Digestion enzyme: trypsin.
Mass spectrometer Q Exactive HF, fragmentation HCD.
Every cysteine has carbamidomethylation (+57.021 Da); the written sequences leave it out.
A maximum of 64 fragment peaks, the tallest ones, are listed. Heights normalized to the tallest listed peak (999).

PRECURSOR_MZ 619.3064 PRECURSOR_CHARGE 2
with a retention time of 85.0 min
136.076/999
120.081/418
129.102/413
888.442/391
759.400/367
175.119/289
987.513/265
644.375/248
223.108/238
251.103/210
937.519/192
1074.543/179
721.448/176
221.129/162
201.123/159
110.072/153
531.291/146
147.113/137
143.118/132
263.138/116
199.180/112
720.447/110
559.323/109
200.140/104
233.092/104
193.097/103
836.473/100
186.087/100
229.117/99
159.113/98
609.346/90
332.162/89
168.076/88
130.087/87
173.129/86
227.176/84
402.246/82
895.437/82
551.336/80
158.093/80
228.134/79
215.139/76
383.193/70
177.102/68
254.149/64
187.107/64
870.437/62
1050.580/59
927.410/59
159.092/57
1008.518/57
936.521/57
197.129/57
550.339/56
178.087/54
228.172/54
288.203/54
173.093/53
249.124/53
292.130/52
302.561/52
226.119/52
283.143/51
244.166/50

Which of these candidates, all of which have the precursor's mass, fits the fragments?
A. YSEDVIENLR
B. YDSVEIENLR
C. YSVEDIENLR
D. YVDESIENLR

C
Totals of matched b and y ions: 8 for A, 6 for B, 10 for C and 7 for D.

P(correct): 99%
Ion assignments:
- imm Y, 136.076
- y1-NH3, 158.093
- internal SV-CO, 159.113
- y1, 175.119
- internal SV, 187.107
- internal NL-CO, 200.140
- internal VE-CO, 201.123
- a2, 223.108
- internal NL, 228.134
- internal VE, 229.117
- b2-H2O, 233.092
- b2, 251.103
- y2, 288.203
- b3-H2O, 332.162
- y3, 402.246
- y4, 531.291
- y5, 644.375
- y6, 759.400
- y7-H2O, 870.437
- y7, 888.442
- y8, 987.513
- y9, 1074.543